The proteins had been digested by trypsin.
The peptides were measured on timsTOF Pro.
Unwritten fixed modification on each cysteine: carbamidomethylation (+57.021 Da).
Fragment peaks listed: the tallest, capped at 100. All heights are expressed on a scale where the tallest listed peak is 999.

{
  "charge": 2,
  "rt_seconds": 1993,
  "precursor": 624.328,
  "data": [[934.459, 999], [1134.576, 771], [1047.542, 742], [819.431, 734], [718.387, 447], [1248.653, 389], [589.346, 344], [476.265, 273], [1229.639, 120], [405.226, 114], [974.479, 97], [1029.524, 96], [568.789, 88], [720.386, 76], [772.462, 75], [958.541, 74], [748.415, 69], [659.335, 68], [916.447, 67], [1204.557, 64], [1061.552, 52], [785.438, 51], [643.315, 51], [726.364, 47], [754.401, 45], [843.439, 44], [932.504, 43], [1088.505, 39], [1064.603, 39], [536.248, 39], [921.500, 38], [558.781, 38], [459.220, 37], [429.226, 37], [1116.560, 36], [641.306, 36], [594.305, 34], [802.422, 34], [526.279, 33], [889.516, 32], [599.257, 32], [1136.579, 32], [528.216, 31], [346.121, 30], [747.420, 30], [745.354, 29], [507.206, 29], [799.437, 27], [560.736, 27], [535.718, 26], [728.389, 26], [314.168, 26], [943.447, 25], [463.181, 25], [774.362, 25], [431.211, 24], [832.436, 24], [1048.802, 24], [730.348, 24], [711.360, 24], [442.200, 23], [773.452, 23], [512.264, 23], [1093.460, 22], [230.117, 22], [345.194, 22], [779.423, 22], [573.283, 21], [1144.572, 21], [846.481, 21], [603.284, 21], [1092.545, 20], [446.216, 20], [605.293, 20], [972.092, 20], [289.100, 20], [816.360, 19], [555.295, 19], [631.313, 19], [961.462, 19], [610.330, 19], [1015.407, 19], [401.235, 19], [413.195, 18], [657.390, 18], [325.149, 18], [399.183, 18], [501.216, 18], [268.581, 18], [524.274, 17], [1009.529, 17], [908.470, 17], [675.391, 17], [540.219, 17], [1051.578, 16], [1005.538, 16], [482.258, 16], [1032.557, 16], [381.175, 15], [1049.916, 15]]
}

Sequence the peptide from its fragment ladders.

Taking the precursor at m/z 624.328 with its charge of 2+, we get a neutral mass of 1246.641 Da.

For the y series, read from the C-terminus and start from water plus a proton (19.018):
y(n) 405.226: +386.208 = an open gap
y(n) 476.265: +71.039 = A
y(n) 589.346: +113.081 = L/I
y(n) 718.387: +129.041 = E
y(n) 819.431: +101.044 = T
y(n) 934.459: +115.028 = D
y(n) 1047.542: +113.083 = L/I
y(n) 1134.576: +87.034 = S
From: last y ion; to: whole peptide (MH+); difference: 113.07 = L/I

We read the b series from the N-terminus, starting from a proton (1.007):
b(n) 429.226: +428.219 = an open gap
b(n) 843.439: +414.213 = an open gap
b(n) 974.479: +131.040 = M
From the last b ion to the whole peptide (MH+, less water): 255.16 = a gap (could be R + V, in either order)

Together the steps give LSLDTELAM<255.16>, with each open stretch written as its mass. I and L are not distinguished.

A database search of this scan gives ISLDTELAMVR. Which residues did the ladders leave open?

255.16: VR, 255.170 by calculation
Calculated mass 1246.659 Da; observed 1246.641 Da.

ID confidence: 0.99
Fragment assignments: internal ELA at 314.168 | internal DTE at 346.121 | a4 at 401.235 | y3 at 405.226 | b4 at 429.226 | y8-NH3²⁺ at 459.220 | y4 at 476.265 | b5-H2O at 512.264 | y9²⁺ at 524.274 | y10-H2O²⁺ at 558.781 | y5 at 589.346 | b6-H2O at 641.306 | y6 at 718.387 | b7-H2O at 754.401 | y7 at 819.431 | b8 at 843.439 | y8-H2O at 916.447 | y8 at 934.459 | b9 at 974.479 | y9-H2O at 1029.524 | y9 at 1047.542 | y10-H2O at 1116.560 | y10 at 1134.576